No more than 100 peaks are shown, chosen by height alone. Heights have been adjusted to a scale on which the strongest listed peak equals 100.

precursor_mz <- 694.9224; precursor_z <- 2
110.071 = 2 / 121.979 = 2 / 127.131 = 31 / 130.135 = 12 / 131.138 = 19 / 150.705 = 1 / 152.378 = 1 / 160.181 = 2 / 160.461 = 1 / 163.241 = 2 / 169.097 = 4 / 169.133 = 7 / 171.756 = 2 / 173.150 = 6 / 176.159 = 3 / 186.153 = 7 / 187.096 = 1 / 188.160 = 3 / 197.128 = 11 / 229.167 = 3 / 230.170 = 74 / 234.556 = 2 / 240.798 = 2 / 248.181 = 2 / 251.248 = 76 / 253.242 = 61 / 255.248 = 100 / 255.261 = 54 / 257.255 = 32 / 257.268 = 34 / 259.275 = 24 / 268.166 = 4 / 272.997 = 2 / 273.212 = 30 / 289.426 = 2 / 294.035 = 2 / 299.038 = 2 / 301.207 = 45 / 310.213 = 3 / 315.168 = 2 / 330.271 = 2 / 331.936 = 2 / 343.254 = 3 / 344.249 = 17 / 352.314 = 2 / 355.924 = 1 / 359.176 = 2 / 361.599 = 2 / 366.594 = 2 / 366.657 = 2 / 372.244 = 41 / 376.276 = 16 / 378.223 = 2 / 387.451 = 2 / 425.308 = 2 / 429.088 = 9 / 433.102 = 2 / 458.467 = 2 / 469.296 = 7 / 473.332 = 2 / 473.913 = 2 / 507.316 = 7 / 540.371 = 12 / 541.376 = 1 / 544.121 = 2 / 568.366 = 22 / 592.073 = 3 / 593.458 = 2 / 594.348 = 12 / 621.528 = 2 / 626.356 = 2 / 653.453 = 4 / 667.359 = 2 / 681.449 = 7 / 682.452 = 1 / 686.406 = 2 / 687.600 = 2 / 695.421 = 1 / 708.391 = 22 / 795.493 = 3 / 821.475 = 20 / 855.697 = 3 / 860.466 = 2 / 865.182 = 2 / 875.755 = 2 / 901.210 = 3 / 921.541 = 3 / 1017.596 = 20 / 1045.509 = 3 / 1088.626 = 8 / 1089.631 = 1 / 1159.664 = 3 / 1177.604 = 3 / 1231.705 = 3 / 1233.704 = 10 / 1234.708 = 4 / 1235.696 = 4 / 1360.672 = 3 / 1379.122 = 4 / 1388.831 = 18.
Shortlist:
1. [TMT6plex]-AAPVINSMK[TMT6plex] (99%)
PTMs: a TMT 6/10/11-plex tag on the N-terminus and a TMT 6/10/11-plex tag on K9
Theoretical neutral mass: 1387.8263 Da
Share of listed intensity explained: 45%
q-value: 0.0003
Order not shown by the fragments: none
Peak assignments:
230.170 tag ion
301.207 b1
372.244 b2
127.131 reporter
273.212 a1
568.366 b4
708.391 y4
1017.596 y7
821.475 y5
131.138 reporter
1388.831 parent
344.249 a2
376.276 y1
540.371 a4
594.348 y3
130.135 reporter
1088.626 y8
681.449 b5
507.316 y2
469.296 b3
653.453 a5
268.166 internal APV
795.493 b6
310.213 internal PVI
686.406 parent-NH3²⁺
315.168 internal INS
682.452 b5 iso1
541.376 a4 iso1
1089.631 y8 iso1

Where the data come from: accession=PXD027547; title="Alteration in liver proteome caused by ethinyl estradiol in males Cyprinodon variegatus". The sample derives from Cyprinodon variegatus. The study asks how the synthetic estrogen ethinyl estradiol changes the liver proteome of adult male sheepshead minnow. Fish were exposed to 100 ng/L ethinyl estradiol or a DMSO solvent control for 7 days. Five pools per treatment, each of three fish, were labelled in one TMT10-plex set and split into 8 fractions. The sample: run type: fraction series; material: liver; sex: male; TMT mix: 5 ethinyl estradiol 100 ng/L pools and 5 solvent control (DMSO) pools; time: 7 days exposure. Proteins were digested with trypsin. MS/MS acquired on LTQ Orbitrap Elite.